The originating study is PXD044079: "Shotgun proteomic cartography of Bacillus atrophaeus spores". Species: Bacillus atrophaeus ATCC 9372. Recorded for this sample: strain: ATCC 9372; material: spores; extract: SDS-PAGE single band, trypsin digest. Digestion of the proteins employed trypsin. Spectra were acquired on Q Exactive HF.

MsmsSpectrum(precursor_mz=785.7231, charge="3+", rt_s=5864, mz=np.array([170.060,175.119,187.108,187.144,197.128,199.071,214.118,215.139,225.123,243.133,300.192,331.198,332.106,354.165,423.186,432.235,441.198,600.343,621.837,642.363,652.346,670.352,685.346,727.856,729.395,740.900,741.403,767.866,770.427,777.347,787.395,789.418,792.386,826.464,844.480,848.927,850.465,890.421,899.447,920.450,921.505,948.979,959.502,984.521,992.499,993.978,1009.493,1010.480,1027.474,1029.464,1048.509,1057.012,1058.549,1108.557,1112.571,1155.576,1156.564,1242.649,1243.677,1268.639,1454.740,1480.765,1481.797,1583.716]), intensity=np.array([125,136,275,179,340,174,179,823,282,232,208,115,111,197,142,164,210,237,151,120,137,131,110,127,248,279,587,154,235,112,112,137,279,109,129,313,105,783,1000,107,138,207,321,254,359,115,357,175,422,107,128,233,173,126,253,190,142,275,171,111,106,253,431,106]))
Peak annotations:
ion	m/z
internal-SV	187.108
a2	215.139
b2-18	225.123
b2	243.133
b3-18	354.165
b4-18	441.198
y12^2	670.352
y13^2	727.856
y14^2	792.386
y15^2	848.927
y8	890.421
y16^2	899.447
y17^2	948.979
y18^2	992.499
y9	1027.474
y19-17^2	1048.509
y19^2	1057.012
y10	1155.576
y11	1268.639
y13	1454.740
ID: ELESVTIEDALKHPNWSMGAK
Match probability: 99%
Molecular formula: C103H163N27O34S | Theoretical neutral mass: 2354.1576 Da | Mass error: -4.3 ppm | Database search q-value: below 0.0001 | Organism: Bacillus atrophaeus | Precursor neutral mass: 2354.147 Da | Order taken from the database: E1-L2, P14-K21